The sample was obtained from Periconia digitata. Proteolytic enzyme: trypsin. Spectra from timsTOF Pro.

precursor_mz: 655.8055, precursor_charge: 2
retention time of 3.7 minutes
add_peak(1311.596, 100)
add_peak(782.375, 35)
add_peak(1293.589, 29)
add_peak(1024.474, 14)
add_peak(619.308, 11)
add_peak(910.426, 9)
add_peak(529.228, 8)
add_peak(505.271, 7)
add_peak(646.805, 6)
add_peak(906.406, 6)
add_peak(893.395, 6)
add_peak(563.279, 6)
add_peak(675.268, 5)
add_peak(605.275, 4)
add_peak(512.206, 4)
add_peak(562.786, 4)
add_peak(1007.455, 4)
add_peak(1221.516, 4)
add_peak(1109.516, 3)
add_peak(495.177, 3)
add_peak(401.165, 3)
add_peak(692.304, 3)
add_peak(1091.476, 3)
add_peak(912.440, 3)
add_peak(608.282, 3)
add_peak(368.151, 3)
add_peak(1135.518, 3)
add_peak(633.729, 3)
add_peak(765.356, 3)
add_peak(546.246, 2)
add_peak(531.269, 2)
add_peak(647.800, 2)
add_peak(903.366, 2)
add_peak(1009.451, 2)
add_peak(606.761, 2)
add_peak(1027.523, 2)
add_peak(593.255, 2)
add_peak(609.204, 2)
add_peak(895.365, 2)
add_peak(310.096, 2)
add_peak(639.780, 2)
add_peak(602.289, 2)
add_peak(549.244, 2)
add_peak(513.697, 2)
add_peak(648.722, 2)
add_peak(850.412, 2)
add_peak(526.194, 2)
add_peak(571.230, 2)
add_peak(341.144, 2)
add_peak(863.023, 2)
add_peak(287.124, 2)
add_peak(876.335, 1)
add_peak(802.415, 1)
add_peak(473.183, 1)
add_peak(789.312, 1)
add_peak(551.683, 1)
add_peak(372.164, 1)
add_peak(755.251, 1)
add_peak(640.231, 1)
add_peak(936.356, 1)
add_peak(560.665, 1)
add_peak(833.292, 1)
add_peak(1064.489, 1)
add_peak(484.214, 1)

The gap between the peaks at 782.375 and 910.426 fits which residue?
The gap equals 128.051 and corresponds to glutamine (Q), which has a residue mass of 128.059.

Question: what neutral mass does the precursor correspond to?
1309.596 Da, i.e. (m/z − 1.00728) × 2.

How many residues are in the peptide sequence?
12 amino acid residues.

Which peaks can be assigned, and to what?
505.271 [y5], 512.206 [b5-NH3], 529.228 [b5], 602.289 [y6-NH3], 605.275 [y11 2+], 619.308 [y6], 646.805 [precursor-H2O 2+], 675.268 [b6-NH3], 692.304 [b6], 765.356 [y7-NH3], 782.375 [y7], 789.312 [b7-NH3], 876.335 [b8-NH3], 893.395 [y8-NH3], 910.426 [y8], 1007.455 [y9-NH3], 1024.474 [y9], 1135.518 [y10-NH3]

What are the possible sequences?
TGQNQYNSGSVR, almost certain

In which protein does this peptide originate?
LsmAD domain-containing protein (PDIGIT_LOCUS11403, A0A9W4ULP9), residues 592 to 603.